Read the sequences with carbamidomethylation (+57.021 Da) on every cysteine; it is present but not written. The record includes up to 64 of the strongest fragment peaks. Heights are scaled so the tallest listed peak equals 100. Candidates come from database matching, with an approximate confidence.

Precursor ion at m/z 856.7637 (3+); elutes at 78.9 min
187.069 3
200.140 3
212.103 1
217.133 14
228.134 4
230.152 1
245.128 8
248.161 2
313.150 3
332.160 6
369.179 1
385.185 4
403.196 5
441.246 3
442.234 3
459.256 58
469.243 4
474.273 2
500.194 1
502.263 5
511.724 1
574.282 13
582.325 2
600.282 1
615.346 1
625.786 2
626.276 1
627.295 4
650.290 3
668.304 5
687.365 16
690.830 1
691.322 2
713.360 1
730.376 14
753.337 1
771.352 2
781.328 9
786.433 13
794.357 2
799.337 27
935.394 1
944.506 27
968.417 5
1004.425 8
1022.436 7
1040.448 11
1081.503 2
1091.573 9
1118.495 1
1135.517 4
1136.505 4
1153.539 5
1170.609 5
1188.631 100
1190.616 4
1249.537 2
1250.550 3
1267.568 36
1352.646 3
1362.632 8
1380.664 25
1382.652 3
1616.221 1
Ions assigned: 248.16: y2 +TK, 459.26: y4 +PN, 574.28: y5 +D, 687.37: y6 +L, 786.43: y7 +V, 944.51: y9 +SA, 1091.57: y10 +F, 1188.63: y11 +P, 187.07: b2 +EG, 668.30: b7, 799.34: b8 +M, 1040.45: b11 +PGS, 1153.54: b12 +I, 1267.57: b13 +N, 1380.66: b14 +I, 690.83: b14++, 230.15: y2-H2O, 441.25: y4-H2O, 442.23: y4-NH3, 1170.61: y11-H2O, 369.18: b4-H2O, 650.29: b7-H2O, 781.33: b8-H2O, 935.39: b10-H2O, 1022.44: b11-H2O, 511.72: b11-H2O++, 1135.52: b12-H2O, 1250.55: b13-NH3, 625.79: b13-NH3++, 1362.63: b14-H2O, 200.14: int IN-CO, 212.10: int PN, 217.13: int PF-CO, 228.13: int IN, 245.13: int PF, 313.15: int PNT, 332.16: int PFS, 403.20: int PFSA, 469.24: int PGSIN, 502.26: int PFSAV, 582.33: int PGSINI, 615.35: int PFSAVL
Shortlist:
1) EGLSSGHMPGSINIPFSAVLDPNTK - firm, 99%
PTMs: none; Molecular formula: C112H178N30O37S; Calculated monoisotopic mass: 2567.2690 Da; Matched intensity: 87%; Bonds covered: 14 of 24; Protein match: Rhodanese domain-containing protein (SMACR_07393, A0A8S8ZGU9); Neutral mass: 2567.269 Da; Order not fixed by the main ion series: E1-G2, L3-H7, P9-S11, S17-A18, P22-N23, T24-K25

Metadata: The sample derives from Sordaria macrospora. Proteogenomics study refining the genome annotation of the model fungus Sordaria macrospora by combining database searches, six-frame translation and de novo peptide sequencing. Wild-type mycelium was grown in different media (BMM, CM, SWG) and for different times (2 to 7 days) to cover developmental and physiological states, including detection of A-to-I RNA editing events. Recorded for this sample: strain: R19027 (wild type); genotype: wild type; genome: PRJNA391581; material: mycelium; time: 7 days; medium: BMM liquid medium; method: trypsin digestion, pH 8. The enzyme used for digestion was trypsin.